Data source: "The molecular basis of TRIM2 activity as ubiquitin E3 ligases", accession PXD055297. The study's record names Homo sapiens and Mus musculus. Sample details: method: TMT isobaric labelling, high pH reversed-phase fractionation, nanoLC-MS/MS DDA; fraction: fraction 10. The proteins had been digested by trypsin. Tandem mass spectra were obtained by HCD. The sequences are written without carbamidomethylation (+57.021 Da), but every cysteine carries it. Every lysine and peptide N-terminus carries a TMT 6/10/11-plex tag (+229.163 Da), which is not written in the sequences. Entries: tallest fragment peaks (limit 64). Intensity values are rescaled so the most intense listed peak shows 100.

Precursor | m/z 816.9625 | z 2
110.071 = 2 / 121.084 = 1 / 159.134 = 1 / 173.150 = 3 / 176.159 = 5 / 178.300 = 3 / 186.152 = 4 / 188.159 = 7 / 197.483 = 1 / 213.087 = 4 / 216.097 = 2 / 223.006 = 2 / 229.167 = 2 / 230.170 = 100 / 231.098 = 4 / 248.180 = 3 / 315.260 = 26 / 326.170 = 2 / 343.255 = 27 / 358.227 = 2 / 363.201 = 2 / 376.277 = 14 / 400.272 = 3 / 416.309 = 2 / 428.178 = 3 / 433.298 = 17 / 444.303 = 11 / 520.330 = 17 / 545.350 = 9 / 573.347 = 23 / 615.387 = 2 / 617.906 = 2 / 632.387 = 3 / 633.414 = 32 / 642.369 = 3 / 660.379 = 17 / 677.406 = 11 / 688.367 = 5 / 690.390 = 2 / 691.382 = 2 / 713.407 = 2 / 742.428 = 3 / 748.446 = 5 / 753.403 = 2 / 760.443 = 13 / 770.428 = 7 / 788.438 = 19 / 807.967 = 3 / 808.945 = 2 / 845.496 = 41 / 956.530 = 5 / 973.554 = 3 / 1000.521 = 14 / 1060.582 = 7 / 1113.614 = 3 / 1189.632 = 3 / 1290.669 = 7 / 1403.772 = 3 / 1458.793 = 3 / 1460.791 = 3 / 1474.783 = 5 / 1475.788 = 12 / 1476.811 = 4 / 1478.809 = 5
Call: ITESQPDLSGK
Posterior probability: 0.99
Calculated mass: 1631.9136 Da | Intensity explained: 80% | Backbone bonds with an ion: 10 of 10 | Precursor neutral mass: 1631.910 Da | Residues the ladder does not order: none
Matched peaks: 230.170 intact tag, 845.496 y6, 633.414 y4, 343.255 b1, 315.260 a1, 573.347 b3, 788.438 b5, 520.330 y3, 433.298 y2, 660.379 b4, 376.277 y1, 1000.521 b7, 760.443 a5, 444.303 b2, 545.350 a3, 1060.582 y8, 1290.669 y10, 770.428 b5-18, 956.530 y7-17, 748.446 y5, 213.087 internal PD, 231.098 internal TE, 973.554 y7, 642.369 b4-18, 428.178 internal SQPD, 632.387 a4, 807.967 p-18^2, 1189.632 y9, 216.097 internal SQ, 416.309 a2, 326.170 internal PDL